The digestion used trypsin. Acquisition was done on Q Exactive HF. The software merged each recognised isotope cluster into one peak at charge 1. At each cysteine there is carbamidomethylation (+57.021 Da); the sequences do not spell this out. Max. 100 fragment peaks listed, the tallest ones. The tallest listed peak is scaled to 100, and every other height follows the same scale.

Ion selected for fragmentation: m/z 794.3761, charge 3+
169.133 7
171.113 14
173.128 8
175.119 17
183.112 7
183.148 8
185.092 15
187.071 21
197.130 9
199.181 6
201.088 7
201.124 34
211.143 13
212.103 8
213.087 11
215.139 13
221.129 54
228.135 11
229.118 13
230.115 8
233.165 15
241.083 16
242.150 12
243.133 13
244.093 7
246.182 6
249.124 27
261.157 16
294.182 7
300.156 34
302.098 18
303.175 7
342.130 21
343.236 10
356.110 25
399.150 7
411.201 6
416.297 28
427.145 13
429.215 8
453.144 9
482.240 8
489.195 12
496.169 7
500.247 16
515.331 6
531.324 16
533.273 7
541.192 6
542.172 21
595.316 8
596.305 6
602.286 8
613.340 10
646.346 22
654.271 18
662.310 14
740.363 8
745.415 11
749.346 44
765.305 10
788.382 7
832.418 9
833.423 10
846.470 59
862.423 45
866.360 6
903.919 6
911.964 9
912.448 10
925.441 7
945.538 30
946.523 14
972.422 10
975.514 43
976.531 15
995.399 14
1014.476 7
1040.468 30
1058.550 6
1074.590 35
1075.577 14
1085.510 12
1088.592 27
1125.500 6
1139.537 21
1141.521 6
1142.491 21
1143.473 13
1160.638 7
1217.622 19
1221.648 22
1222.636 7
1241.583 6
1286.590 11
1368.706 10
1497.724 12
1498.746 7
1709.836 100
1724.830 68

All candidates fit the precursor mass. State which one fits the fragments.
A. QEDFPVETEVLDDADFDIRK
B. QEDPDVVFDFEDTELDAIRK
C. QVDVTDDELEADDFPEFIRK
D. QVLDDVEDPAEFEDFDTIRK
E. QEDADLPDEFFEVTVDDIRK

Option E, QEDADLPDEFFEVTVDDIRK. Ion types: b and y; matched: 2 for A, 3 for B, 3 for C, 2 for D and 11 for E.

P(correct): 99%
Explained peaks: a2 = 230.115; b2-NH3 = 241.083; internal ADL = 300.156; internal DAD = 302.098; internal PDE = 342.130; b3-NH3 = 356.110; y3 = 416.297; b4-NH3 = 427.145; internal PDEF = 489.195; internal DDIR = 500.247; y4 = 531.324; b5-H2O = 541.192; b5-NH3 = 542.172; y5 = 646.346; b6-H2O = 654.271; y6 = 745.415; internal PDEFFE = 765.305; prec-H2O^3+ = 788.382; y7 = 846.470; b8-H2O = 866.360; y15^2+ = 911.964; y8 = 945.538; b9-H2O = 995.399; y9 = 1074.590; y10 = 1221.648; y11 = 1368.706; y14 = 1709.836